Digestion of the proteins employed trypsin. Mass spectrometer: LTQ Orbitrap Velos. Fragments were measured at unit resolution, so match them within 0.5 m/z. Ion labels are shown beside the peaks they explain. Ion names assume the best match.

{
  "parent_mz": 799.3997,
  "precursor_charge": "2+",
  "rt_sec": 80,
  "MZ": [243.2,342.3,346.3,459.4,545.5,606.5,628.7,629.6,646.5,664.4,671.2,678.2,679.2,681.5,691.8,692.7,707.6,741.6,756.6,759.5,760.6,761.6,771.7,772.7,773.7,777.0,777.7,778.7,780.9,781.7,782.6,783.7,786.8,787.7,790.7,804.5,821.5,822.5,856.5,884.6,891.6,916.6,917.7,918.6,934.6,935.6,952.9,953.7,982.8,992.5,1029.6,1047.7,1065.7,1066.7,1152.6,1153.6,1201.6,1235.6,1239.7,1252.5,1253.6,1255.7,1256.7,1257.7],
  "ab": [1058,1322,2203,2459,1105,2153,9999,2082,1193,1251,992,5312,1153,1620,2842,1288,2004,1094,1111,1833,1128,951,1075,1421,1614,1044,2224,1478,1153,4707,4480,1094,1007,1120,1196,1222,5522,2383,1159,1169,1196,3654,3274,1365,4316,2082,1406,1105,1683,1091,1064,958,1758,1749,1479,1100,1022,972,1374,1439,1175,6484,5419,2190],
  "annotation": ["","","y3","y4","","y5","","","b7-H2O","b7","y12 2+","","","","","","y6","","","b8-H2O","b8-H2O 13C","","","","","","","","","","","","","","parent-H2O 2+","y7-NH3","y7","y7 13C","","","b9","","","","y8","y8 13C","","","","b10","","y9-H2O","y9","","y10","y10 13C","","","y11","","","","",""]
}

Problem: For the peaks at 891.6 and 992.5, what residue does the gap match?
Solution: The two peaks differ by 100.9; this matches threonine (T), residue mass 101.0.

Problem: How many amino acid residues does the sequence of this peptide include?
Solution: Residues: 15.

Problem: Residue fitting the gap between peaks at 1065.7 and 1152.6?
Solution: They sit 86.9 apart, and that matches serine (S) (residue mass 87.0).

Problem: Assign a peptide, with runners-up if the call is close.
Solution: {"SGLTSSMINTFLGNR": "very strong"}

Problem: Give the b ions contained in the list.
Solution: b7, b9 and b10.

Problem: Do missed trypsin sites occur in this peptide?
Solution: Count: 0.

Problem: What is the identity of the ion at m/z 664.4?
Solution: The ion observed at m/z 664.4 is b7. It represents the first 7 residues (SGLTSSM), charge 1+.